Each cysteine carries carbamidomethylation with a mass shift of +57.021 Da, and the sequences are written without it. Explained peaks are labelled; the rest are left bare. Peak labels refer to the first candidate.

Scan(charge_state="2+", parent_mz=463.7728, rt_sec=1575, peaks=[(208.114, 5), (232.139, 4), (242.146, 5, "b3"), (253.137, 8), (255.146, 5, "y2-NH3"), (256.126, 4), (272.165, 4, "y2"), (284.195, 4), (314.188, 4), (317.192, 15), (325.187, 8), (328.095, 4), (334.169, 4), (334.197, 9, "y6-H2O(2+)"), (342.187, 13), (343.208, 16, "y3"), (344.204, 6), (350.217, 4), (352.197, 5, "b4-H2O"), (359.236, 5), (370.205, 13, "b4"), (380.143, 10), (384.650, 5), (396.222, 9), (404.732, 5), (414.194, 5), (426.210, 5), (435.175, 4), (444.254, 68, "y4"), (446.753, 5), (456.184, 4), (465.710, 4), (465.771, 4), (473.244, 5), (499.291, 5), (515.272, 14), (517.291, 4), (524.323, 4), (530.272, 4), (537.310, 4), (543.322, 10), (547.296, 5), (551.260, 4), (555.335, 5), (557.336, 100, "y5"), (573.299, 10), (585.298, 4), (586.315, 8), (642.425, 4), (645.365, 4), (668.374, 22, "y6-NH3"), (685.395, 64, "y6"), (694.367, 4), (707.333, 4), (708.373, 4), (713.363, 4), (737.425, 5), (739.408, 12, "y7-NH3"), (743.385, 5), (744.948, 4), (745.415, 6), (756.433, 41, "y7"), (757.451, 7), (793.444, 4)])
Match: GLAQLTAPR
Certainty: confident
Monoisotopic mass: 925.5345 Da | Share of listed intensity explained: 56% | Cleavages seen: 6 of 8 | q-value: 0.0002 | Protein's organism: Caulobacter vibrioides | Neutral mass: 925.531 Da | Residues whose order the peaks leave open: G1-L2, P8-R9

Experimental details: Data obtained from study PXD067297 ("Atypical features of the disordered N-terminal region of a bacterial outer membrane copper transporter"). The sample was prepared from Caulobacter vibrioides NA1000. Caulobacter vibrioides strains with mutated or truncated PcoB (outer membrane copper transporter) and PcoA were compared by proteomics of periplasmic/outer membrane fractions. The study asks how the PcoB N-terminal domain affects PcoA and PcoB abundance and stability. Recorded for this sample: strain: NA1000; medium: PYE. Proteins were digested with trypsin. Measured on timsTOF Pro.